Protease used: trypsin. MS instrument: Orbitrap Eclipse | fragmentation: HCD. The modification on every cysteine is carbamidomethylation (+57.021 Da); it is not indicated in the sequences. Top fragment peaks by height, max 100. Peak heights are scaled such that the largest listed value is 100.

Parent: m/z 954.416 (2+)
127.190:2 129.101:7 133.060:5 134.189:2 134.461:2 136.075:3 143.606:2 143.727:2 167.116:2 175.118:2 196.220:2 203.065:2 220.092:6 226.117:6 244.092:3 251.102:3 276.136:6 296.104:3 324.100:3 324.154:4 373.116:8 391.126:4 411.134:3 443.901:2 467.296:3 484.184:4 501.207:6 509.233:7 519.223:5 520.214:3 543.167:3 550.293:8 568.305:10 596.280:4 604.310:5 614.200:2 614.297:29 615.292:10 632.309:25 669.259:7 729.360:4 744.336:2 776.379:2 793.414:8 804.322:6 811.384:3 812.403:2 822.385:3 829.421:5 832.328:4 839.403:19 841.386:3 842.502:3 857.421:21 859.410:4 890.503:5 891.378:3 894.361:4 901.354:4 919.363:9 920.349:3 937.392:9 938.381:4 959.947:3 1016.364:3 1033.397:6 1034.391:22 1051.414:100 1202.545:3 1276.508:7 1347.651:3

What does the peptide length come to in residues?
The peptide has 16 residues.

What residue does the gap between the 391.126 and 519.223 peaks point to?
The gap equals 128.097 and corresponds to lysine (K), which has a residue mass of 128.095.

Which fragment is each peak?
133.060 is y1 +N, 220.092 is y2 +S, 1051.414 is y9, 1276.508 is y11 +PQ, 244.092 is b2 +EN, 391.126 is b3 +M[Oxidation], 519.223 is b4 +K, 632.309 is b5 +L, 729.360 is b6 +P, 857.421 is b7 +Q, 203.065 is y2-NH3, 1033.397 is y9-H2O, 1034.391 is y9-NH3, 373.116 is b3-H2O, 501.207 is b4-H2O, 568.305 is b5-CH4SO, 614.297 is b5-H2O, 793.414 is b7-CH4SO, 839.403 is b7-H2O, 1347.651 is b12-H2O, 604.310 is a5, 829.421 is a7, 226.117 is internal PQ, 251.102 is internal YS, 276.136 is internal M[Oxidation]K, 296.104 is internal CY-CO, 324.100 is internal CY, 324.154 is internal PPE, 411.134 is internal CYS, 467.296 is internal KLPQ, 509.233 is internal PPEGQ, 136.075 is Imm-Y

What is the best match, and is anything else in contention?
ENM[Oxidation]KLPQPPEGQCYSN
Confidence: 0.99

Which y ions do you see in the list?
y1, y2, y9 and y11.

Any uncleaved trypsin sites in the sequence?
The count is 1, after K4.

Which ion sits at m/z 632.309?
Assignment for m/z 632.309: b5, i.e. the first 5 residues (ENMKL), charge 1+.